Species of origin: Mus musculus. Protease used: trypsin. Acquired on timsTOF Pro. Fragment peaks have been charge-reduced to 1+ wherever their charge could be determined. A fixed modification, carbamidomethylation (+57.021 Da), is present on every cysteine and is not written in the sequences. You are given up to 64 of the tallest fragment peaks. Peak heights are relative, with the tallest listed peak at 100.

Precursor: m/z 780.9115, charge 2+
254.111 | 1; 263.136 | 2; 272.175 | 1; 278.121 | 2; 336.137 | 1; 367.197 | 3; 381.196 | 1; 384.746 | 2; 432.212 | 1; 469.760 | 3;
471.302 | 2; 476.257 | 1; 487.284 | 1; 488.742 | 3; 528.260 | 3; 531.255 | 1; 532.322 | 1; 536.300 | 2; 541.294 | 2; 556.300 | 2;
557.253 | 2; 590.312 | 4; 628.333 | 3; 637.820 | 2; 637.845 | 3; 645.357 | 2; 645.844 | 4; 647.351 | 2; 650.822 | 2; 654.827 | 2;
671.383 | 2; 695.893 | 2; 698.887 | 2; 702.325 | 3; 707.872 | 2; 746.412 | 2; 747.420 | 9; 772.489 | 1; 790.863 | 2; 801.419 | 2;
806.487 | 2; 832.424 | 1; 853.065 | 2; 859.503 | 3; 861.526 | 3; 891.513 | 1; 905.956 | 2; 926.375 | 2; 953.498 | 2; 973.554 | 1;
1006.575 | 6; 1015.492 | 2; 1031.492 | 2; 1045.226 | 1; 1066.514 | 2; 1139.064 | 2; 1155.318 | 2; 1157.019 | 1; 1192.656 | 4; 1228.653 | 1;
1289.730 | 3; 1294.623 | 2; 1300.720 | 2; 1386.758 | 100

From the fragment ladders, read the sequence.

The precursor ion at m/z 780.9115 carries charge 2+, so its neutral mass is 1559.808 Da.

The y ions, taken from the C-terminus, build up from water plus a proton (19.018):
y? 532.322: +513.304 = residues not identified by this step
y? 647.351: +115.029 = D
y? 746.412: +99.061 = V
y? 859.503: +113.091 = L/I
y? 1006.575: +147.072 = F
y? 1192.656: +186.081 = W
y? 1386.758: +194.102 = possibly P + P
Between the last y ion and the whole peptide (MH+): 174.06 = possibly S + S

Sequence with mass gaps: (174.06 Da)(194.102 Da)WFLVD(513.304 Da). L = Leu or Ile.

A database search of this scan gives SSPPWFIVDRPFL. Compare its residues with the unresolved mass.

- SS: calculated 174.064, observed 174.06
- PP: calculated 194.106, observed 194.102
- RPFL: calculated 513.306, observed 513.304
The peptide's calculated mass is 1559.814 Da.

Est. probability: 99%
Peak identities: 532.322 [y4], 647.351 [y5], 746.412 [y6], 859.503 [y7], 1006.575 [y8], 1192.656 [y9], 645.357 [y10²⁺], 1386.758 [y11], 702.325 [b6], 254.111 [b3-H2O], 528.260 [int PPWF]